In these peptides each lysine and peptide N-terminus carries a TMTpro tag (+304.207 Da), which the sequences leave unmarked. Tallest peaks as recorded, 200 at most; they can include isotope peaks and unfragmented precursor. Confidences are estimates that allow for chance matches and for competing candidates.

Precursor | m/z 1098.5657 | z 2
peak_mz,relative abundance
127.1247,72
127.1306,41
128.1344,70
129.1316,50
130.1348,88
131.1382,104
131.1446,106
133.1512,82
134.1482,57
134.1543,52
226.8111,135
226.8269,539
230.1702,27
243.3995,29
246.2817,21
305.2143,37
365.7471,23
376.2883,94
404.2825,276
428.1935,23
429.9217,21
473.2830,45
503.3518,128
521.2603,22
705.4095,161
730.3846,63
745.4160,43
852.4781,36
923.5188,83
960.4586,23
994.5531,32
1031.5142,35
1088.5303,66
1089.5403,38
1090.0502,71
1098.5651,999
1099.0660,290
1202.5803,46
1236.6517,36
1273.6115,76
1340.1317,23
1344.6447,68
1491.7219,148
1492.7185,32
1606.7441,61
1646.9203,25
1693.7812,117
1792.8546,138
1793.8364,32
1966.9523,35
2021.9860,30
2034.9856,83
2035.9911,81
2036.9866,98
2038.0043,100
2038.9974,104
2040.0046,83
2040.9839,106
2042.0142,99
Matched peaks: 473.2830 [y_5], 730.3846 [y_7 +QE], 1031.5142 [y_10 +ATE], 1088.5303 [y_11 +G], 1202.5803 [y_12 +N], 1273.6115 [y_13 +A], 1344.6447 [y_14 +A], 1491.7219 [y_15 +F], 1606.7441 [y_16 +D], 1693.7812 [y_17 +S], 1792.8546 [y_18 +V], 404.2825 [b_1 +V], 503.3518 [b_2 +V], 705.4095 [b_4 +SD], 852.4781 [b_5 +F], 923.5188 [b_6 +A], 994.5531 [b_7 +A], 1236.6517 [b_10 +NGA], 2021.9860 [b_18], 376.2883 [a_1], 1090.0502 [prec-NH3^2], 1098.5651 [prec^2], 305.2143 [whole tag], 127.1247 [tag reporter], 127.1306 [tag reporter], 128.1344 [tag reporter], 129.1316 [tag reporter], 130.1348 [tag reporter], 131.1382 [tag reporter], 131.1446 [tag reporter], 133.1512 [tag reporter], 134.1482 [tag reporter], 134.1543 [tag reporter], 1089.5403 [y_11 M+1], 1099.0660 [prec^2 M+1], 1492.7185 [y_15 M+1]
Interpretation: VVSDFAANGATEQEVAAGR - confident
Mods: only the fixed ones; Mass error: +1.2 ppm; Backbone bonds with an ion: 13 of 18; Protein: Peptidase, M16 family (Bd1078, Q6MNZ4); Location: 368-386; Taxon: Bdellovibrio bacteriovorus; Neutral mass: 2195.117 Da

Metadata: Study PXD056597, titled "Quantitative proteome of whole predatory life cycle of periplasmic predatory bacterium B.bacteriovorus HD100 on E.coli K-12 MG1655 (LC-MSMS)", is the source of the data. Sample source (organism): Bdellovibrio bacteriovorus HD100. The proteins were cleaved with trypsin. Instrument = Orbitrap Fusion Lumos.